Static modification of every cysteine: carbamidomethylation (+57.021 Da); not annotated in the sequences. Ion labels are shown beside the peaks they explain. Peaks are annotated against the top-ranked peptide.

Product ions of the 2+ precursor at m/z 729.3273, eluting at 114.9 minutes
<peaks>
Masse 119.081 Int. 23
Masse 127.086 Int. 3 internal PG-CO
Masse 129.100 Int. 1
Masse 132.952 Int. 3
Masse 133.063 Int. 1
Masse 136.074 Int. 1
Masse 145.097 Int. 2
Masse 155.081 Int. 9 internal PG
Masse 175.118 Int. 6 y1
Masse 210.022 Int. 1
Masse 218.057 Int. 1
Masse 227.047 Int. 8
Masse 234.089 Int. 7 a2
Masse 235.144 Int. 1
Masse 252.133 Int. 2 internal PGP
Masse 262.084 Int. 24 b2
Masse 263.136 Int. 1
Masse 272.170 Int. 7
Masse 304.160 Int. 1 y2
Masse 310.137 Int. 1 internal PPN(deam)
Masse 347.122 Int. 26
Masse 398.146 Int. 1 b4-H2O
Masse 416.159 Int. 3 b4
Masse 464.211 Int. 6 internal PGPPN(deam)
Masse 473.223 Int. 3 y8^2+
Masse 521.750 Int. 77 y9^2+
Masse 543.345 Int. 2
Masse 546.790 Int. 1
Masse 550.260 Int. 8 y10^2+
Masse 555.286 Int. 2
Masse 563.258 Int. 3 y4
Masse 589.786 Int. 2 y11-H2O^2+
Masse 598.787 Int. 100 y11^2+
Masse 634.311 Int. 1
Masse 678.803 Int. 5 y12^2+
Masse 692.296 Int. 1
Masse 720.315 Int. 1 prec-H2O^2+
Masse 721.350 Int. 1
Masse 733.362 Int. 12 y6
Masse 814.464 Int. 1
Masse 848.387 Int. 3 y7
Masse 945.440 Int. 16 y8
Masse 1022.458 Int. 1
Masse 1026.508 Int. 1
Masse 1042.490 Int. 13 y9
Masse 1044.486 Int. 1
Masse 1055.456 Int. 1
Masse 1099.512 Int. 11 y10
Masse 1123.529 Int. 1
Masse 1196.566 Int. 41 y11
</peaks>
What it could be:
#1 TCPGPPN(deam)GICVER (99%)
Chemical formula: C59H96N18O21S2 | Monoisotopic mass: 1456.6439 Da | Matched intensity: 79% | Cleavages seen: 10 of 12 | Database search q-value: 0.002 | Residues whose order the peaks leave open: G8-I9, C10-V11

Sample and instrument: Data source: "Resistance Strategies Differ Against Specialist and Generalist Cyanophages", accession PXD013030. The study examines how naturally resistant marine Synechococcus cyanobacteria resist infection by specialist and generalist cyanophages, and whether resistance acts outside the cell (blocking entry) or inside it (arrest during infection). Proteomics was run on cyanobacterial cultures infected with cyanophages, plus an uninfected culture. Sample conditions: organism: Synechococcus; treatment: cyanophage infection. The proteins underwent trypsin digestion. Acquisition details: instrument Q Exactive, fragmentation HCD.